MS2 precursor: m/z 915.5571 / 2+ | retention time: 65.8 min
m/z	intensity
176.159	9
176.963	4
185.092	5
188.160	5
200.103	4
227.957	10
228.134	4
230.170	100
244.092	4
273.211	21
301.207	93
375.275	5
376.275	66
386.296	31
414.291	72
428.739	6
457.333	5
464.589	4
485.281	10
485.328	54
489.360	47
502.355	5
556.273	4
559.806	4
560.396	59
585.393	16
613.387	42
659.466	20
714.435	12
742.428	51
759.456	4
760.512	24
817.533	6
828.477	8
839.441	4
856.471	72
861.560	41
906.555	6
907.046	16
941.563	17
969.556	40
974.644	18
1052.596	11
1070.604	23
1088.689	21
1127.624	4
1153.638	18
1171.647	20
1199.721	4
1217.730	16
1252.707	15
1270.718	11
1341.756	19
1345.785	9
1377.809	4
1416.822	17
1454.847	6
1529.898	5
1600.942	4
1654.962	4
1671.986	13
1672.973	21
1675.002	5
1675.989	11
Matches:
  (+229.16)-AIAQENITTVALK(+229.16)	99%
PTMs: a TMT 6/10/11-plex tag on the N-terminus and a TMT 6/10/11-plex tag on K13; Chemical formula: C76[13C]8H146N18[15N]2O24; Calculated mass: 1829.1028 Da; Mass error: -1.7 ppm; Intensity explained: 89%; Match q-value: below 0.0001; From protein: Proteasome subunit alpha type-6 (Prosalpha1, Q9XZJ4); Position in protein: 31-43; Measured neutral mass: 1829.100 Da; Stretches of unproven order: none
Identified fragments: internal AQ (200.103), internal NI (228.134), cleaved tag (230.170), internal EN (244.092), a1 (273.211), b1 (301.207), y1 (376.275), a2 (386.296), b2 (414.291), a3 (457.333), b3 (485.328), y2 (489.360), y3 (560.396), a4 (585.393), b4 (613.387), y4 (659.466), a5 (714.435), b5 (742.428), y5 (760.512), a6 (828.477), b6-NH3 (839.441), b6 (856.471), y6 (861.560), precursor-H2O^2+ (906.555), precursor-NH3^2+ (907.046), a7 (941.563), b7 (969.556), y7 (974.644), b8-H2O (1052.596), b8 (1070.604), y8 (1088.689), b9-H2O (1153.638), b9 (1171.647), y9-H2O (1199.721), y9 (1217.730), b10-H2O (1252.707), b10 (1270.718), b11 (1341.756), y10 (1345.785), y11 (1416.822), b12 (1454.847), y12 (1529.898)

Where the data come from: Taxon: Drosophila melanogaster. Conditions of this sample: material: embryos; time: 18-24 h after egg laying; extract: anti-HA immunoprecipitation; mixed conditions: BRWD3-HA IP and Oregon-R control IP, 3 replicates each. Digestion protease: trypsin. Measured on Orbitrap Fusion (HCD).